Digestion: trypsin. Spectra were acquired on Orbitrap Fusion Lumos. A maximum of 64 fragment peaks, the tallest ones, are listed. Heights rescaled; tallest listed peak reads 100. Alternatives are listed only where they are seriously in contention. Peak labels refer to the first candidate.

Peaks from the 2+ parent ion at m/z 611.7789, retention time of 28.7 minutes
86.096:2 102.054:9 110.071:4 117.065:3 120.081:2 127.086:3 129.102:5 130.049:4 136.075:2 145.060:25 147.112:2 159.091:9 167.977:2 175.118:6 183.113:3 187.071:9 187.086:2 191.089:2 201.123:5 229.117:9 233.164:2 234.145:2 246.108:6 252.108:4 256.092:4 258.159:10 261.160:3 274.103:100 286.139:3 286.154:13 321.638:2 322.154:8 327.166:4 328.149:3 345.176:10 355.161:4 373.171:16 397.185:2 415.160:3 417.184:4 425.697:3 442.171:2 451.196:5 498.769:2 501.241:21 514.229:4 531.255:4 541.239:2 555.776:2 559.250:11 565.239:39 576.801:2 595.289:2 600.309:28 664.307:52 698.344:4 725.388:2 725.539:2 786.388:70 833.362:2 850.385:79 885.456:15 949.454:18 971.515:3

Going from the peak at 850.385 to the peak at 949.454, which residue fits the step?
Gap of 99.069 observed, consistent with residue mass 99.068 for valine (V).

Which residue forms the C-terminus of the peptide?
Residue: arginine (R).

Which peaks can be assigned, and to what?
175.118 (y1 +R), 322.154 (y2 +M[Oxidation]), 451.196 (y3 +E), 565.239 (y4 +N), 664.307 (y5 +V), 850.385 (y6 +W), 425.697 (y6++), 949.454 (y7 +V), 145.060 (b2 +SG), 274.103 (b3 +E), 373.171 (b4 +V), 559.250 (b5 +W), 501.241 (y4-CH4SO), 600.309 (y5-CH4SO), 786.388 (y6-CH4SO), 833.362 (y6-NH3), 417.184 (y6-NH3++), 885.456 (y7-CH4SO), 256.092 (b3-H2O), 355.161 (b4-H2O), 541.239 (b5-H2O), 117.065 (a2), 246.108 (a3), 345.176 (a4), 531.255 (a5), 187.071 (GE internal), 201.123 (EV-CO internal), 229.117 (EV internal), 258.159 (VW-CO internal), 286.139 (GEV internal), 286.154 (VW internal), 102.054 (Imm-E), 159.091 (Imm-W)

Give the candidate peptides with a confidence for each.
SGEVWVNEM[Oxidation]R [high]

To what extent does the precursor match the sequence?
Theory gives m/z 611.7797; the error is then -1.3 ppm.

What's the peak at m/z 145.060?
mz=145.060; ion=b2; description=the first 2 residues (SG), charge 1+

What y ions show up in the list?
y1, y2, y3, y4, y5, y6 and y7.

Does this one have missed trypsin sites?
There are none.